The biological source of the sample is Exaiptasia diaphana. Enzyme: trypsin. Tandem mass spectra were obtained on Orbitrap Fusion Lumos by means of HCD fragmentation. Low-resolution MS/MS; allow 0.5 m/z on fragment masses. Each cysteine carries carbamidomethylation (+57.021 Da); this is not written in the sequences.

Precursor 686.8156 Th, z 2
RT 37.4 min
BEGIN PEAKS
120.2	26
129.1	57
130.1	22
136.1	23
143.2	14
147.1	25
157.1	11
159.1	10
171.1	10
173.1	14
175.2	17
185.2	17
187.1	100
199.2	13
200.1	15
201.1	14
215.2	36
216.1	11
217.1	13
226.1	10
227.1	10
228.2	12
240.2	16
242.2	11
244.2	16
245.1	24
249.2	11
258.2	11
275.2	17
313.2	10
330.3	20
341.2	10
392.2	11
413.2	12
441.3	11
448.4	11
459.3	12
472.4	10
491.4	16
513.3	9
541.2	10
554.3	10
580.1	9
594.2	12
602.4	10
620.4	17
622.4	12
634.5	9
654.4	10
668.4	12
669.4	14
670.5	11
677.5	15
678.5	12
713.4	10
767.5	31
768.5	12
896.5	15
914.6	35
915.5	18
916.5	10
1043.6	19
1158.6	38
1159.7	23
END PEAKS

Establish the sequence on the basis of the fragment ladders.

The neutral mass of the precursor (m/z 686.8156, 2+) is 1371.617 Da.

y ladder as read from the C-terminus, with water plus a proton (19.018) as the base:
y1 147.1: +128.1 = K/Q
y2 275.2: +128.1 = K/Q
y4 491.4: +216.2 = tentatively D + T, or E + S, order unknown
y5 620.4: +129.0 = E
y6 767.5: +147.1 = F
y7 914.6: +147.1 = F
y8 1043.6: +129.0 = E
y9 1158.6: +115.0 = D
Remainder from the last y ion to MH+: 214.0 = tentatively D + V, or L/I + T, order unknown

b series, read from the N-terminus, beginning at a proton (1.007):
b2 215.2: +214.2 = tentatively D + V, or L/I + T, order unknown
b3 330.3: +115.1 = D
b4 459.3: +129.0 = E

Result: [gap 214.2]DEFFE[gap 216.2](K/Q)(K/Q), incomplete where a mass is shown.

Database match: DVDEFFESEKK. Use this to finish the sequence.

DV weighs 214.095, for the gap of 214.2.
SE weighs 216.075, for the gap of 216.2.
The whole peptide comes to 1371.619 Da, against 1371.617 measured.

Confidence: 99%
Peak identities: 120.2: imm(F) | 129.1: y1-H2O | 147.1: y1 | 187.1: a2 | 215.2: b2 | 275.2: y2 | 330.3: b3 | 441.3: b4-H2O | 459.3: b4 | 491.4: y4 | 602.4: y5-H2O | 620.4: y5 | 767.5: y6 | 768.5: y6 M+1 | 896.5: y7-H2O | 914.6: y7 | 915.5: y7 M+1 | 1043.6: y8 | 1158.6: y9 | 1159.7: y9 M+1